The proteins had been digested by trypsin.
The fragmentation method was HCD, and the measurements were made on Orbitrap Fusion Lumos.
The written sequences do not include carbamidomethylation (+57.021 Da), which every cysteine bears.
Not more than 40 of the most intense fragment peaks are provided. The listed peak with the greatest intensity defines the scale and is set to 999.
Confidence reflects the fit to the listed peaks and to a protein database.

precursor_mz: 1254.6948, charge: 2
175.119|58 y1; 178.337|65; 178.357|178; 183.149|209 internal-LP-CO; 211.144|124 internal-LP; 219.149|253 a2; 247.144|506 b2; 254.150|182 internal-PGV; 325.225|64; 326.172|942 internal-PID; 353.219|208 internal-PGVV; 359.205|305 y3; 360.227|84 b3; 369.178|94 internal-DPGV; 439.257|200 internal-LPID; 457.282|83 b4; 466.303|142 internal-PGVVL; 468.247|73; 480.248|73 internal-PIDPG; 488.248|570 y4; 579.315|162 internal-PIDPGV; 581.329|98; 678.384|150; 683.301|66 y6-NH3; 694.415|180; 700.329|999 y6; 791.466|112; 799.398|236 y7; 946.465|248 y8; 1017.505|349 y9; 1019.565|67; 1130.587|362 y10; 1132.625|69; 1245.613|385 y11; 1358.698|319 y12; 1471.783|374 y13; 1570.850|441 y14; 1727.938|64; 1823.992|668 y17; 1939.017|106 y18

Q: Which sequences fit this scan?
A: VFLPIDPGVVLLDIAFVPDEPSR (confidence 0.99)

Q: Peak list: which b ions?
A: b2, b3 and b4.

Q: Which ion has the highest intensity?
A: mz=700.329; ion=y6; description=the last 6 residues (PDEPSR), charge 1+